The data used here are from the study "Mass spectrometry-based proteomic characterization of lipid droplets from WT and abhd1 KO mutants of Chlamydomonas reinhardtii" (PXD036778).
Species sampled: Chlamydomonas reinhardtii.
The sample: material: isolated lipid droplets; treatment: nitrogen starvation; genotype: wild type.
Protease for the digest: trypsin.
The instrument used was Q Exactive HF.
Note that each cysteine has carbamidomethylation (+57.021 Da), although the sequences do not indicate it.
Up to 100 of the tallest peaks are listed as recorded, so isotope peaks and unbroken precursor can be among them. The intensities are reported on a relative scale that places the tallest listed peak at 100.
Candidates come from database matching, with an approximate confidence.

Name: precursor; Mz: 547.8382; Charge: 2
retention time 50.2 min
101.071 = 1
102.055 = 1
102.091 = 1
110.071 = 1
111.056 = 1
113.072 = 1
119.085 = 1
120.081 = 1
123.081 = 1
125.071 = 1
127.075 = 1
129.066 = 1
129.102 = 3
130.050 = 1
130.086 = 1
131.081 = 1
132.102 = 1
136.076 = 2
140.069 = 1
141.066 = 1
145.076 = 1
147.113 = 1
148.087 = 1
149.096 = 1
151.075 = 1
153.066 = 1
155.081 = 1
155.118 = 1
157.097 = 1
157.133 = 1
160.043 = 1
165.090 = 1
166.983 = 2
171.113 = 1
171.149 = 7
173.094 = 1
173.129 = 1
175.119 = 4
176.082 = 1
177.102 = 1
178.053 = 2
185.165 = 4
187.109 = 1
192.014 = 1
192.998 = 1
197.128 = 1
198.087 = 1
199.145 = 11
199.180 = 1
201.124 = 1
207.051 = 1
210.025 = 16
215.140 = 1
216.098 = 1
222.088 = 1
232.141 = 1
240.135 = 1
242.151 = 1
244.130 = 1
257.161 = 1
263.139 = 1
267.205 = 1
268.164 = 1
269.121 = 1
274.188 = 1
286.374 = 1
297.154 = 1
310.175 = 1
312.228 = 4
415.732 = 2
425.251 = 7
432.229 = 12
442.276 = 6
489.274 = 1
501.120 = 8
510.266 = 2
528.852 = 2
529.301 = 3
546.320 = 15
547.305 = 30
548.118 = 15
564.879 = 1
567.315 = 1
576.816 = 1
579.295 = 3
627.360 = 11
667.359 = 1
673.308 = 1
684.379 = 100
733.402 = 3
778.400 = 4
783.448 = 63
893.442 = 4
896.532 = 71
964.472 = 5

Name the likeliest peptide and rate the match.
VVLVGGQPAVR (very high, 99%)

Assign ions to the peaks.
175.119 [y1], 274.188 [y2], 442.276 [y4], 627.360 [y6], 684.379 [y7], 783.448 [y8], 896.532 [y9], 199.145 [b2], 312.228 [b3], 257.161 [y2-NH3], 425.251 [y4-NH3], 667.359 [y7-NH3], 171.149 [a2], 129.102 [internal VG-CO], 157.097 [internal VG], 171.113 [internal AV], 268.164 [internal PAV], 297.154 [internal QPA], 101.071 [immonium Q]

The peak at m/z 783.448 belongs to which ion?
The annotation at m/z 783.448 is y8, which stands for the last 8 residues (VGGQPAVR), charge 1+.

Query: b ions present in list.
b2 and b3.

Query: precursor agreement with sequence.
+1.0 ppm, based on a calculated m/z of 547.8377.

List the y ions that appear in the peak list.
y1, y2, y4, y6, y7, y8 and y9.